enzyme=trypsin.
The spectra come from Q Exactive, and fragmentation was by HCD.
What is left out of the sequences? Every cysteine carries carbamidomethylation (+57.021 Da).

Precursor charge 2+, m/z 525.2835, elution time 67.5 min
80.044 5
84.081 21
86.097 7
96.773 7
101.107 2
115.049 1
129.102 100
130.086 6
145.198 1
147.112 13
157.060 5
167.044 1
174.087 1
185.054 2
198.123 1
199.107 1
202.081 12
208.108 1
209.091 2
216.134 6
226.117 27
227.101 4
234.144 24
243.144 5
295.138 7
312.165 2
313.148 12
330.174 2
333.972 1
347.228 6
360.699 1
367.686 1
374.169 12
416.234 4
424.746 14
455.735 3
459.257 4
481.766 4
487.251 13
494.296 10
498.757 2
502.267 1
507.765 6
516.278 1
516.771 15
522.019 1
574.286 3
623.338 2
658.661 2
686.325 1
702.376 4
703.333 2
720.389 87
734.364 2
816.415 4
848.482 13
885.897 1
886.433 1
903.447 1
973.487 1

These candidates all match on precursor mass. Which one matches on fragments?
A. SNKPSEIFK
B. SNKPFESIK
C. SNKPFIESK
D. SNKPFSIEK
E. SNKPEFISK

Candidate E.

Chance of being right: 0.99
Fragment assignments:
84.08	K-17 immonium
86.10	L/I immonium
101.11	K immonium
129.10	y_1-18
130.09	y_1-17
147.11	y_1
174.09	a_2
185.05	b_2-17
199.11	internal PE-28
202.08	b_2
209.09	internal PE-18
216.13	y_2-18
227.10	internal PE
234.14	y_2
243.14	internal NK
312.17	b_3-18
313.15	b_3-17
330.17	b_3
347.23	y_3
360.70	y_6(2+)
374.17	internal PEF
416.23	y_7-17(2+)
424.75	y_7(2+)
481.77	y_8(2+)
487.25	internal PEFI
494.30	y_4
502.27	internal KPEF
516.28	precursor-18(2+)
516.77	precursor-17(2+)
574.29	internal PEFIS
623.34	y_5
702.38	y_6-18
703.33	b_6
720.39	y_6
816.42	b_7
848.48	y_7
886.43	b_8-17
903.45	b_8